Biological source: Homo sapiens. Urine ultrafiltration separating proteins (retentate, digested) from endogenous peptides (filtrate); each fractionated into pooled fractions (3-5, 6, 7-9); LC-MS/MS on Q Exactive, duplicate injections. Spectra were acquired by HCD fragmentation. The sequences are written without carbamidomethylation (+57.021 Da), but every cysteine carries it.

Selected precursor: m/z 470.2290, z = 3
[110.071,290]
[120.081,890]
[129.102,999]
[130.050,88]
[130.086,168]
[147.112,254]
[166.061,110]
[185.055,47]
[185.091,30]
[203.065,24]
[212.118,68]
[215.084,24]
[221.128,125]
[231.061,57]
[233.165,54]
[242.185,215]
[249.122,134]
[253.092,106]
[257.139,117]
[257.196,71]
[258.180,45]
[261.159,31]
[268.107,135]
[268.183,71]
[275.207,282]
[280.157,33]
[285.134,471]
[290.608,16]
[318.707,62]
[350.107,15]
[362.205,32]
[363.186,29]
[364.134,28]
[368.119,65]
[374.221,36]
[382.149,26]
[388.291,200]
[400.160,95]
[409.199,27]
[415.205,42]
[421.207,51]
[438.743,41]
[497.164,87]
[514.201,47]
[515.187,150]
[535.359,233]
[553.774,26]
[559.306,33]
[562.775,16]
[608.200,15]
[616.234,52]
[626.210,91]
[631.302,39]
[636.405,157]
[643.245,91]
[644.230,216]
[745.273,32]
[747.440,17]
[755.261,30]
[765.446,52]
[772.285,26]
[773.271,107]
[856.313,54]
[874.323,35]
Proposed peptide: FHDN(+0.98)EETFLKK - almost certain, 99%
Mods: deamidation on N4; Elemental formula: C64H93N15O21; Theoretical neutral mass: 1407.6670 Da; Mass error: -1.3 ppm; Share of listed intensity explained: 86%; Source protein: Albumin (ALB, P02768); Protein's organism: Homo sapiens
Assignments: 129.102 y(1)-H2O, 120.081 F immonium, 285.134 b(2), 110.071 H immonium, 275.207 y(2), 147.112 y(1), 535.359 y(4), 644.230 b(5), 242.185 int(LK), 388.291 y(3), 130.086 y(1)-NH3, 636.405 y(5), 515.187 b(4), 249.122 int(TF), 221.128 int(TF-CO), 257.139 a(2), 773.271 b(6), 253.092 int(HD), 400.160 b(3), 497.164 int(HDN(+0.98)E), 257.196 y(2)-H2O, 268.183 y(4)²⁺, 368.119 int(HDN(+0.98)), 318.707 y(5)²⁺, 231.061 int(DN(+0.98)), 233.165 int(FL-CO), 856.313 b(7)-H2O, 765.446 y(6), 616.234 a(5), 421.207 y(10)³⁺, 258.180 y(2)-NH3, 438.743 y(7)-H2O²⁺, 631.302 y(10)²⁺, 374.221 y(6)-H2O²⁺, 874.323 b(7), 362.205 int(TFL), 745.273 a(6), 261.159 int(FL), 755.261 b(6)-H2O, 553.774 y(9)-H2O²⁺, 382.149 b(3)-H2O, 203.065 int(DN(+0.98)-CO), 747.440 y(6)-H2O, 562.775 y(9)²⁺